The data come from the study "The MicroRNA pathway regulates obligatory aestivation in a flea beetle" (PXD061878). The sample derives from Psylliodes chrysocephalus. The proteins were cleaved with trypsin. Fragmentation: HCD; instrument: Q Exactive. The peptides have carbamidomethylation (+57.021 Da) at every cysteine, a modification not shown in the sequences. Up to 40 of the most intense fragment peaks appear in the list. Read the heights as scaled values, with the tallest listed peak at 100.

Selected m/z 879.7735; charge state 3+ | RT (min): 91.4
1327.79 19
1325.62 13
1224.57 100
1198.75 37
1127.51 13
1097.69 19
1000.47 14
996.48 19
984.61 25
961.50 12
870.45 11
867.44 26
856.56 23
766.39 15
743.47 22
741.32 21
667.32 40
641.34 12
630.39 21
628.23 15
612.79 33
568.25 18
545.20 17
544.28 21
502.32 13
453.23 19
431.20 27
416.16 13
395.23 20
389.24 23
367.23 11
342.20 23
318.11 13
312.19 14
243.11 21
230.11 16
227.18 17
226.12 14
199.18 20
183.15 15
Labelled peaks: 1224.57 = y10 | 667.32 = y5 | 612.79 = y10++ | 431.20 = int. LDMA | 867.44 = y7 | 342.20 = b3 | 544.28 = b5 | 199.18 = a2 | 996.48 = y8 | 453.23 = y3 | 568.25 = y4 | 227.18 = b2 | 230.11 = int. QT | 766.39 = y6 | 312.19 = int. PIT | 1325.62 = y11 | 1127.51 = y9 | 318.11 = int. DMA
Sequence: ILDMAPITITDQTPMETVVDMFR
Conf.: firm, 99%
PTMs: none; Calculated monoisotopic mass: 2636.2900 Da; Bonds covered: 12 of 22; Source protein: Chloride channel protein (PSYICH_LOCUS2387, A0A9P0G7U7)